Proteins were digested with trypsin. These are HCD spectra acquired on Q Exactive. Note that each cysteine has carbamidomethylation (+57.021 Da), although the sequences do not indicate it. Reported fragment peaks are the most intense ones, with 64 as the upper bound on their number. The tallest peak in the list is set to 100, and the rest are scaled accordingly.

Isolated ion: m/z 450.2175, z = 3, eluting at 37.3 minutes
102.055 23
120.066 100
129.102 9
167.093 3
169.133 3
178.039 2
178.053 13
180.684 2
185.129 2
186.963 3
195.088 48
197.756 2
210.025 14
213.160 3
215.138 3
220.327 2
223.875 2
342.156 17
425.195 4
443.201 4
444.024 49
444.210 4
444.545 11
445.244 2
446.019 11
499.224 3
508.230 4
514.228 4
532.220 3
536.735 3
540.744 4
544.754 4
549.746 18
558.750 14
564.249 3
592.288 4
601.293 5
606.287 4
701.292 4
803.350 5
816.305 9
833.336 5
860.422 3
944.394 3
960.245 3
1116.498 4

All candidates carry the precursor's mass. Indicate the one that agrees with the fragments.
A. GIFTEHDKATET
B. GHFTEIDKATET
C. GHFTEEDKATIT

Pick C, GHFTEEDKATIT. b and y ions matched to peaks: 1 for A, 4 for B and 10 for C.

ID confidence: very high
Assigned peaks: y1 (120.07), b2 (195.09), b3 (342.16), b4 (443.20), b6 (701.29), b7 (816.31), b8 (944.39), b9++ (508.23), b10 (1116.50), b10++ (558.75), y1-H2O (102.06), y2-H2O (215.14), b4-H2O (425.20), b9-H2O++ (499.22), b10-H2O++ (549.75), b11-H2O++ (606.29), a2 (167.09), parent-H2O+++ (444.21), parent-NH3+++ (444.55)